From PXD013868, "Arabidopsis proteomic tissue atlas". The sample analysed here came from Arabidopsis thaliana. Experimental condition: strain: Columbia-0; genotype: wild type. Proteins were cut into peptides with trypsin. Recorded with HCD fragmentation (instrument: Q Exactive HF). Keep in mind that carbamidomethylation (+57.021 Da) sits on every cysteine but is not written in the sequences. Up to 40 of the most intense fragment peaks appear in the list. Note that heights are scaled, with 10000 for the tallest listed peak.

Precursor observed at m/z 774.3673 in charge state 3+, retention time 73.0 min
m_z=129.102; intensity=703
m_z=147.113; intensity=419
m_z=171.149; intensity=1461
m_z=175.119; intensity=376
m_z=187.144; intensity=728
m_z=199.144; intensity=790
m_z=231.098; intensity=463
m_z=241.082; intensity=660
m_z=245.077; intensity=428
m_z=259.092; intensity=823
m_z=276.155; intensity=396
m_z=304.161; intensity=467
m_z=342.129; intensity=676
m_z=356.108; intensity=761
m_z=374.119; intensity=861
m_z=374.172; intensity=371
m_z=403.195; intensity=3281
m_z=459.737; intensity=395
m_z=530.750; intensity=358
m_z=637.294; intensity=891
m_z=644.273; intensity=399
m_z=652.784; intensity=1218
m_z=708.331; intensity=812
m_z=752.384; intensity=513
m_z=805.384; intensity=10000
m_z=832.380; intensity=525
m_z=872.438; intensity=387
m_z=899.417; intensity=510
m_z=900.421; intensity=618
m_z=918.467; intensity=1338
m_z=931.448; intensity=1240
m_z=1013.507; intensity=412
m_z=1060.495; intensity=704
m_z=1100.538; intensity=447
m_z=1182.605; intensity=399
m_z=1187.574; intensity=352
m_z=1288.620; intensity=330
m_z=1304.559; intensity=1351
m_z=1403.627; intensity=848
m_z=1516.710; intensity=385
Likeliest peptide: KVNSSDNSVEEDVIPAGFEER [0.99]
Molecular formula: C97H153N27O39
Calculated mass: 2320.0819 Da
Precursor mass error: -0.8 ppm
Order not shown by the fragments: K1-S8, E11-D12, G17-E19
Fragment assignments:
175.119	y1
304.161	y2
637.294	y5
708.331	y6
805.384	y7
403.195	y7^2
918.467	y8
459.737	y8^2
832.380	b8
931.448	b9
1060.495	b10
530.750	b10^2
1304.559	b12
652.784	b12^2
1403.627	b13
1516.710	b14
644.273	b12-NH3^2
231.098	EE-CO internal
241.082	EE-H2O internal
245.077	ED internal
259.092	EE internal
356.108	EED-H2O internal
374.119	EED internal